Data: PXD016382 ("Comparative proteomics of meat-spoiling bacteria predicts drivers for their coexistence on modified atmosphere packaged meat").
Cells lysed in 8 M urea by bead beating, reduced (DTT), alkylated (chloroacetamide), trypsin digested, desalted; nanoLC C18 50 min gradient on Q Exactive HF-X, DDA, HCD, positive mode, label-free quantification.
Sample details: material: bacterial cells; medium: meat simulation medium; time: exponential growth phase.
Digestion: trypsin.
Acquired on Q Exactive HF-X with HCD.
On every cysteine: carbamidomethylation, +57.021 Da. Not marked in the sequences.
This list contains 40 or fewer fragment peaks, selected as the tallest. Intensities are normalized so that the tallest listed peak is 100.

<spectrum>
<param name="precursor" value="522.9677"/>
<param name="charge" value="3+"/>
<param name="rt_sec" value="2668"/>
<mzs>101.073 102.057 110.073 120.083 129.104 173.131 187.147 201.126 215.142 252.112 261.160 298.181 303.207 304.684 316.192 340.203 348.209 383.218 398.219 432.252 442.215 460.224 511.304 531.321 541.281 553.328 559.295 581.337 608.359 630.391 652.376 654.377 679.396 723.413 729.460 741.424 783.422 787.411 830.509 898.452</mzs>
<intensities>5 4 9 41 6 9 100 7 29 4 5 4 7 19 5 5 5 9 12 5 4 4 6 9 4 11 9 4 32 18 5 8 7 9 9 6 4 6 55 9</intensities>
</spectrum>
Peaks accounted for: 261.16 [y2+ +NK]; 398.22 [y3+ +H]; 511.30 [y4+ +L]; 608.36 [y5+ +P]; 304.68 [y5++]; 679.40 [y6+ +A]; 340.20 [y6++]; 741.42 [b7+]; 129.10 [y1-H2O+]; 581.34 [b5-H2O+]; 652.38 [b6-H2O+]; 723.41 [b7-H2O+]; 102.06 [a1+]; 215.14 [a2+]; 348.21 [internal-PLH]; 110.07 [imm. H]; 120.08 [imm. F]
Best hit: EIDKLAAFAPLHNK - fairly high, 90%
Calculated mass: 1565.8566 Da
Error: +15.7 ppm
Share of listed intensity explained: 40%
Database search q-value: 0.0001
From protein: Acetate kinase (ackA, A0A1D2LLN0)
Residues: 111-124
Species: Brochothrix thermosphacta
Measured neutral mass: 1565.881 Da
Order taken from the database: E1-A7, N13-K14
Likely interfering peptide: TITVVVEGVK/2 at m/z 522.83, with 303.21 [y3+]; 316.19 [b3+]; 432.25 [y4+]; 531.32 [y5+]; 630.39 [y6+]; 729.46 [y7+]; 830.51 [y8+]